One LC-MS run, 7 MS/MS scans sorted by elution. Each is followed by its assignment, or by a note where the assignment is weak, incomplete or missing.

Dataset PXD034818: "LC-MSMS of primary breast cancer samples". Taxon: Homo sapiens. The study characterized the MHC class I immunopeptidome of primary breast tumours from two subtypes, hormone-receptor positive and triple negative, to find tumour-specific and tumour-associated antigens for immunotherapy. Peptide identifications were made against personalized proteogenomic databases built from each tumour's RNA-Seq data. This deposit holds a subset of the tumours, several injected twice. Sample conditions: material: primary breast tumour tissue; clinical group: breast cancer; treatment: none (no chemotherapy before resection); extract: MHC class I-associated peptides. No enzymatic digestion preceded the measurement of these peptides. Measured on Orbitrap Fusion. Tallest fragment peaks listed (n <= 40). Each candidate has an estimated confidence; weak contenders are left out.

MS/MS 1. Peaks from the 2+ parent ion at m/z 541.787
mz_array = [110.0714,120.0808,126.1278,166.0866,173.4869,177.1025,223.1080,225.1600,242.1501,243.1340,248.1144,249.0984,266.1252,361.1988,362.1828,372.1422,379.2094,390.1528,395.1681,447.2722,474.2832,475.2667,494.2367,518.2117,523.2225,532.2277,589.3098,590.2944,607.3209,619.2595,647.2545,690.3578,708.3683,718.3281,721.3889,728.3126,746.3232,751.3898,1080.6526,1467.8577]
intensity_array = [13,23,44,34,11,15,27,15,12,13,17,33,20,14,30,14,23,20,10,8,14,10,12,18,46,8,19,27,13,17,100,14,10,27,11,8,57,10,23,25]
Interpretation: QHDLLTLGW
ID confidence: 80%
Close rivals: [Gln->pyro-Glu]-QHILSVQQF (15%)
More than one peptide fits the precursor and some of the fragments.
Identified fragments, assuming the first:
249.10	b2-NH3
590.29	b5-NH3
266.13	b2
589.31	b5-H2O
248.11	b2-H2O
690.36	b6-H2O
607.32	b5
110.07	immonium H
494.24	b4
708.37	b6
Probably co-isolated: DHHQEVIGF (2+, m/z 541.26): y1 166.09, y2 223.11, b3 390.15, b4 518.21, b5 647.25, b6 746.32

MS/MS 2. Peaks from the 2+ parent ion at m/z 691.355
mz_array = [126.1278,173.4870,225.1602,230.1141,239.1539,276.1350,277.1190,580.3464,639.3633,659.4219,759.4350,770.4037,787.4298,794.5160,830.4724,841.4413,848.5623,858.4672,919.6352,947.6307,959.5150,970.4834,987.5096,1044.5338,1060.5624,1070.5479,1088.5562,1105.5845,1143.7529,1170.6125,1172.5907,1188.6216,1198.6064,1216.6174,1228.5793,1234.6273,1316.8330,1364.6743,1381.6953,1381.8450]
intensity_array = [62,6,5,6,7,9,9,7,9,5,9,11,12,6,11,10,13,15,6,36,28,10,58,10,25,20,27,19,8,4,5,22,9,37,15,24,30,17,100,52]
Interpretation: none found

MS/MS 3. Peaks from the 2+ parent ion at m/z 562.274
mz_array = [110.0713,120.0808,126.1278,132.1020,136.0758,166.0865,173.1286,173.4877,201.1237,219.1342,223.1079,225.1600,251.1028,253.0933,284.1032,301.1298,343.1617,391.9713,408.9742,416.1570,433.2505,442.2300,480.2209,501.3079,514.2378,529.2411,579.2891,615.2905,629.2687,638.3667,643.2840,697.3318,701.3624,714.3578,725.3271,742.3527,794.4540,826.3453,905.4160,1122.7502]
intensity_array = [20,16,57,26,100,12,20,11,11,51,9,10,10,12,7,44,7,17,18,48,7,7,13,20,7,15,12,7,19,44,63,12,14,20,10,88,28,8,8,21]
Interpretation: YHDINVYSL
ID confidence: 99%
Explained intensity: 61% | Cleavages seen: 7 of 8
Identified fragments:
136.08	immonium Y
742.35	b6
643.28	b5
219.13	y2
416.16	b3
301.13	b2
132.10	y1
714.36	a6
110.07	immonium H
529.24	b4
480.22	int(HDIN)
253.09	int(HD)
201.12	y2-H2O
725.33	b6-NH3
251.10	int(YS)
223.11	int(YS-CO)
905.42	b7
343.16	int(DIN)
442.23	int(DINV)
615.29	a5

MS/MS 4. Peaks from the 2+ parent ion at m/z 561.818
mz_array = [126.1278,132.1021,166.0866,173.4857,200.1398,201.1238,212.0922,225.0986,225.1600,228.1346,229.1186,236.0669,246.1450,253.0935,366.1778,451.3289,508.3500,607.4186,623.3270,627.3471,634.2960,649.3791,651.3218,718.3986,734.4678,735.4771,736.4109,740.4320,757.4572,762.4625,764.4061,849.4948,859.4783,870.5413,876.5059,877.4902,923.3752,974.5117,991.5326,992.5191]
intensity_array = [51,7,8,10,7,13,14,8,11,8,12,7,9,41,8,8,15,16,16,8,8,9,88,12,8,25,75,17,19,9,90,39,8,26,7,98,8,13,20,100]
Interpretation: DHIREILNI
ID confidence: 99%
Explained intensity: 64% | Cleavages seen: 6 of 8
Identified fragments:
877.49	b7
764.41	b6
651.32	b5
736.41	a6
253.09	b2
849.49	a7
870.54	y7
991.53	b8
757.46	y6
740.43	y6-NH3
623.33	a5
974.51	b8-NH3
229.12	y2-NH3
246.15	y2
634.30	b5-NH3
859.48	b7-H2O
225.10	a2
366.18	b3
228.13	y2-H2O
132.10	y1

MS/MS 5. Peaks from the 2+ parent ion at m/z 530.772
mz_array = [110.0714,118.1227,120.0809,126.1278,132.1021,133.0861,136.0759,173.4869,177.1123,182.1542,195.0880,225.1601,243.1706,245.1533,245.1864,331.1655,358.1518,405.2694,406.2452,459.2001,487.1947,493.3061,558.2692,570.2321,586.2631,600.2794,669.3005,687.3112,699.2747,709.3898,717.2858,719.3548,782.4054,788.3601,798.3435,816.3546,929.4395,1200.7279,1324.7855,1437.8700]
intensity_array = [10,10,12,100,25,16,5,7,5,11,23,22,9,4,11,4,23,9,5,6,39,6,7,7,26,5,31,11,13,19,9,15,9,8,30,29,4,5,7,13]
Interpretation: GHYEVTELL
ID confidence: 99%
Explained intensity: 47% | Cleavages seen: 7 of 8
Identified fragments:
487.19	b4
669.30	b6-H2O
798.34	b7-H2O
816.35	b7
586.26	b5
132.10	y1
358.15	b3
195.09	b2
687.31	b6
245.19	y2
110.07	immonium H
788.36	a7
558.27	a5
459.20	a4
136.08	immonium Y
929.44	b8

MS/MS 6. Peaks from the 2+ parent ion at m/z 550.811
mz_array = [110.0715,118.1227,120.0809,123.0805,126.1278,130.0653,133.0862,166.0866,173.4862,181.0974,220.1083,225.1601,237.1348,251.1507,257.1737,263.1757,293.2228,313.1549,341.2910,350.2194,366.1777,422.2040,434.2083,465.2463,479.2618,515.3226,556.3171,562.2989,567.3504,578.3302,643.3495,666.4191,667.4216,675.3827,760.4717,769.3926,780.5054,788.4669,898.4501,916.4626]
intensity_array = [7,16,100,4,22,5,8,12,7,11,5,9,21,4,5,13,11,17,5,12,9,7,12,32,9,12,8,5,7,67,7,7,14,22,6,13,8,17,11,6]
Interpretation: VHIDLPLFF
ID confidence: 99%
Explained intensity: 58% | Cleavages seen: 7 of 8
Identified fragments:
120.08	immonium F
578.33	b5
465.25	b4
675.38	b6
237.13	b2
788.47	b7
313.15	y2
350.22	b3
166.09	y1
366.18	int(HID)
479.26	int(HIDL)
110.07	immonium H
760.47	a7
251.15	int(HI)

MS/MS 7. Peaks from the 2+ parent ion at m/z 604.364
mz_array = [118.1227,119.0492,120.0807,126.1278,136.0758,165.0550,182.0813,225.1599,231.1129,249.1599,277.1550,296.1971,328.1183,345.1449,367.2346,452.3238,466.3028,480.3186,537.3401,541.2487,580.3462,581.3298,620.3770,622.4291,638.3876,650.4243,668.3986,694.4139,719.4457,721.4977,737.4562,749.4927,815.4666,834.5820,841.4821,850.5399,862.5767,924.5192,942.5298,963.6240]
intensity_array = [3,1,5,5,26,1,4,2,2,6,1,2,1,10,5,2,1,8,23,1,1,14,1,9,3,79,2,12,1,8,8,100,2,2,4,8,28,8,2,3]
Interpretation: unassigned